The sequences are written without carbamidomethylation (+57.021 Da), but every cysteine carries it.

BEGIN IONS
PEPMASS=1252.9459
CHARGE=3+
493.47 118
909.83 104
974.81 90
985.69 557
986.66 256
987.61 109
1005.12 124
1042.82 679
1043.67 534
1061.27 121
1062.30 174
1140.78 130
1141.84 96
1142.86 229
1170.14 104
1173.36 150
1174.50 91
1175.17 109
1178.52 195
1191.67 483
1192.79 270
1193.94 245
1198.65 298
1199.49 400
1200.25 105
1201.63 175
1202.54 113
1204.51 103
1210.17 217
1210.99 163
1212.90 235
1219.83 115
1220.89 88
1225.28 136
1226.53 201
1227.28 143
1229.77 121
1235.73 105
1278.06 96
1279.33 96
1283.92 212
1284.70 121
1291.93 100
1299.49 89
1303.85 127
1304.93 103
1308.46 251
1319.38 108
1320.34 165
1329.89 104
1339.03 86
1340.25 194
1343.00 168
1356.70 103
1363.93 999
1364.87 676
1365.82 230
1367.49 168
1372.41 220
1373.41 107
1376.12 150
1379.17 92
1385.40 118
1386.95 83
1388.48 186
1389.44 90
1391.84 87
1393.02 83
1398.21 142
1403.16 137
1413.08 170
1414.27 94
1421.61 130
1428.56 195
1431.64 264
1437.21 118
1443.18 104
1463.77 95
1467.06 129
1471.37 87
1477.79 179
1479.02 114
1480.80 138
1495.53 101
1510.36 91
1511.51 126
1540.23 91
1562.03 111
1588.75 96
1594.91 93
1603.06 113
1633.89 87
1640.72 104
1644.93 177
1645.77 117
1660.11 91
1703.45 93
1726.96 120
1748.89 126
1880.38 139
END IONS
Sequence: KPQDNGSASEKPVQQQAGSAAAESAKPTGAWGSGPSFK (90%)
Elemental formula: C160H250N48O57
Theoretical neutral mass: 3755.8139 Da
Order taken from the database: K1-D4, N5-E10, P12-V13, Q16-A20, A21-E23, S24-A25, P27-G34, P35-K38
Fragment ions:
ion	m/z
b23(2+)	1140.78
y12	1191.67
y12 isotope	1192.79
y25(2+)	1210.17
b25(2+)	1219.83
b26(2+)	1283.92
y27(2+)	1308.46
y28(2+)	1372.41
y15	1477.79
b15	1594.91
b34(2+)	1640.72
y34(2+)	1644.93
y18	1748.89

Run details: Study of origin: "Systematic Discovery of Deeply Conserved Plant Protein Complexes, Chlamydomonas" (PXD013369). The sample material stems from Chlamydomonas reinhardtii. The proteins had been digested by trypsin. Low-resolution MS/MS; allow 0.5 m/z on fragment masses.